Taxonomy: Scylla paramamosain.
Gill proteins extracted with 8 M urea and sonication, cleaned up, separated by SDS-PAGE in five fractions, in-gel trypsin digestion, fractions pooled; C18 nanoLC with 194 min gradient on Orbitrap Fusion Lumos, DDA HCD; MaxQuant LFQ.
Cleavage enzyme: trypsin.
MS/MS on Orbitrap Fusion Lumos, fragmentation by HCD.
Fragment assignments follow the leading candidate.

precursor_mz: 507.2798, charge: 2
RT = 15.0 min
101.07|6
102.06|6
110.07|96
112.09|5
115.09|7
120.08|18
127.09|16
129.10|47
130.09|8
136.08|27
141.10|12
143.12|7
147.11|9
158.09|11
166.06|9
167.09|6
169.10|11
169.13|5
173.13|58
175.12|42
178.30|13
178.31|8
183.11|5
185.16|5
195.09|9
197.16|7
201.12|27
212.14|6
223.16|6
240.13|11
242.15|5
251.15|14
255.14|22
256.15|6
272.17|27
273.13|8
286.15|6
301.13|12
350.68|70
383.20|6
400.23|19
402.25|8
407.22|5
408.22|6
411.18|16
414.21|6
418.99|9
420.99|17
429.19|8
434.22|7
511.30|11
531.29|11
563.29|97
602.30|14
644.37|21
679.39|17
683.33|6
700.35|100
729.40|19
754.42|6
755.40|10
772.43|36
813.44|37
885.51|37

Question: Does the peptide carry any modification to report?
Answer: No modifications to list.

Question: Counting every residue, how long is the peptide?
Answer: Number of residues: 8.

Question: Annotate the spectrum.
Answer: 175.12 is y1, 272.17 is y2, 400.23 is y3, 563.29 is y4, 700.35 is y5, 350.68 is y5++, 813.44 is y6, 407.22 is y6++, 201.12 is b2, 158.09 is y1-NH3, 255.14 is y2-NH3, 383.20 is y3-NH3, 683.33 is y5-NH3, 183.11 is b2-H2O, 173.13 is a2, 223.16 is internal IH-CO, 251.15 is internal IH, 273.13 is internal HY-CO, 301.13 is internal HY, 414.21 is internal IHY, 429.19 is internal HYQ, 101.07 is Imm-Q, 110.07 is Imm-H, 112.09 is Imm-R-NH3, 136.08 is Imm-Y

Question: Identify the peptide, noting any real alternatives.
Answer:
  SLIHYQPR, probability 0.99

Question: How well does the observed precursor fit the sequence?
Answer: The computed m/z is 507.2800; the error is therefore -0.4 ppm.